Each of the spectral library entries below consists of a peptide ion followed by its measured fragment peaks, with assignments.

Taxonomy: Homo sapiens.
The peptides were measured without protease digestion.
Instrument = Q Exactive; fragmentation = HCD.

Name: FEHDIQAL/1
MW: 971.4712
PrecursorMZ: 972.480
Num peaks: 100
70.066 7
71.362 2
71.366 2
72.082 2
73.066 4
81.034 2
84.081 12
85.595 2
86.097 12 immonium L/I
97.069 3
101.072 3 immonium Q
104.071 4
107.952 2
108.048 2
108.055 4
110.072 24 immonium H
122.081 4
129.102 21
147.102 13
156.077 2
200.139 6
201.088 2
219.086 2
226.155 7
229.119 2 internal DI
230.150 2
240.134 2
242.150 4 internal IQ
243.134 4
253.093 26 internal HD
267.108 4 internal EH
300.156 2
313.187 2 y3-H2O
331.259 6
354.167 2
357.176 5 internal DIQ
359.134 5
366.176 17 internal HDI
369.177 2
371.192 2
382.136 4 internal EHD
396.164 7
399.224 2
400.218 4
404.262 4
410.132 2
414.113 2
414.177 30 b3
428.215 4 internal DIQA
439.102 16
442.265 6
457.113 34
457.217 2
481.279 4
486.294 10
494.236 13 internal HDIQ
495.225 5
497.297 12
497.797 6
499.287 12
511.194 5 b4-H2O
523.216 6
529.205 100 b4
529.263 2
529.286 3
541.302 2 y5-H2O
565.274 10
585.279 2
596.281 2
600.240 2
612.373 14
613.273 2
614.293 29 a5
624.278 5 b5-H2O
642.288 94 b5
659.314 10
679.344 2 y6-NH3
694.323 4
696.368 30 y6
699.315 4
712.341 8
713.414 5
722.305 2
741.428 2
742.346 7
752.337 6 b6-H2O
753.320 2 b6-NH3
758.428 2
770.346 59 b6
771.474 2
772.488 2
798.376 5
813.389 6 a7
823.357 7
840.488 5
841.378 58 b7
937.438 2
954.451 12
993.586 23
1007.514 2
P(correct): 99%

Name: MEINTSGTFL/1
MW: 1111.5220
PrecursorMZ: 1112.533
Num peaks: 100
84.081 4
86.097 18 immonium L/I
87.045 4
97.070 4
104.053 4 immonium M
113.060 13
120.081 9 immonium F
122.081 4
129.055 5
129.091 10
129.102 7
131.070 42
147.102 100
149.081 29
185.117 11
187.095 5
197.128 5
203.128 26
205.107 6
216.098 17
221.139 11
223.117 8
228.134 7
233.096 5 a2
243.134 4
249.123 5
261.090 29 b2
277.118 5
279.170 9 y2
285.119 4
295.176 4
311.171 7 internal INT-H2O
329.182 11 internal INT
347.157 4 internal TSGT
357.178 5 internal EIN
374.174 13 b3
375.168 4
393.177 4 internal SGTF
419.230 5 y4-H2O
440.215 5
443.191 12
458.224 6 internal EINT
461.200 9
476.182 6
476.219 4
488.220 12 b4
494.224 6
506.259 6 y5-H2O
524.271 4 y5
544.242 6
557.853 12
558.357 6
563.204 5
571.251 9 b5-H2O
572.242 8 b5-NH3
573.227 5
589.267 20 b5
590.258 13
591.242 6
607.316 8 y6-H2O
608.268 4
625.320 11 y6
640.276 7
641.259 5
658.287 14 b6-H2O
659.275 6 b6-NH3
676.295 8 b6
685.327 5
703.355 8
704.256 5
715.302 7 b7-H2O
716.287 4 b7-NH3
721.371 10
722.334 4 y7-NH3
725.499 5
733.312 5 b7
739.369 5 y7
780.345 4
788.358 4
798.341 8
799.327 9
816.350 20 b8-H2O
817.337 14 b8-NH3
834.354 10 b8
918.413 4
945.416 8
946.386 8
957.573 21
963.421 12 b9-H2O
964.411 8 b9-NH3
981.430 5 b9
1029.611 67
1076.506 5
1094.525 10 p-H2O
1100.634 28
1101.637 45
1104.604 7
1106.589 13
1114.704 13
1126.674 4
P(correct): 99%